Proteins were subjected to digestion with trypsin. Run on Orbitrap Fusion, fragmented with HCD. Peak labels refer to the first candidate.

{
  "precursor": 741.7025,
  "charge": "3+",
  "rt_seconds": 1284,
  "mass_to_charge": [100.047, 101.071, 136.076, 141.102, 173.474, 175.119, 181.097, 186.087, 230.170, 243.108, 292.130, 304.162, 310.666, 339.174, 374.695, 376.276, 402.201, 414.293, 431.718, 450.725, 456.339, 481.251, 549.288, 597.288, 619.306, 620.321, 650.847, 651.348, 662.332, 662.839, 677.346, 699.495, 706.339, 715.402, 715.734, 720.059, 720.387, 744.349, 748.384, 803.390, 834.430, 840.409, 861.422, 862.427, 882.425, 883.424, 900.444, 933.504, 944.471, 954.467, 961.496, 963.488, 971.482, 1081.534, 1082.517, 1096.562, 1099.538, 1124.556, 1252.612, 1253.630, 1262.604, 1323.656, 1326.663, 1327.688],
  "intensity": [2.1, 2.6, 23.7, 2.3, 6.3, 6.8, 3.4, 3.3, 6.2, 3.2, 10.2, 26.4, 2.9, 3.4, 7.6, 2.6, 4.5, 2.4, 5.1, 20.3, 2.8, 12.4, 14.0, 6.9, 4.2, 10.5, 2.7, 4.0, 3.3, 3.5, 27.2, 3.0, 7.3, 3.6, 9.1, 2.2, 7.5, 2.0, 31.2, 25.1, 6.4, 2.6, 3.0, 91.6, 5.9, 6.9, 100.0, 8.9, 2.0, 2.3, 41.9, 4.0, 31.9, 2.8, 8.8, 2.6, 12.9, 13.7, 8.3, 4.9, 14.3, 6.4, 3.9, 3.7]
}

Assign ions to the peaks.
175.119	y1 +R
304.162	y2 +E
619.306	y5 +SLD
706.339	y6 +S
803.390	y7 +P
402.201	y7^2
900.444	y8 +P
450.725	y8^2
971.482	y9 +A
1099.538	y10 +Q
1262.604	y11 +Y
597.288	y17^3
549.288	b3 +[TMT6plex]-GFD
620.321	b4 +A
677.346	b5 +G
748.384	b6 +A
862.427	b7 +N
961.496	b8 +V
1124.556	b9 +Y
1252.612	b10 +Q
1323.656	b11 +A
882.425	y8-H2O
883.424	y8-NH3
1081.534	y10-H2O
1082.517	y10-NH3
944.471	b8-NH3
720.387	a6
834.430	a7
933.504	a8
1096.562	a9
186.087	int(AN)
243.108	int(GAN)
292.130	int(YQ)
101.071	imm Q
136.076	imm Y
230.170	tag ion

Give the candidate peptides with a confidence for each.
[TMT6plex]-GFDAGANVYQAPPSSLDER (confident)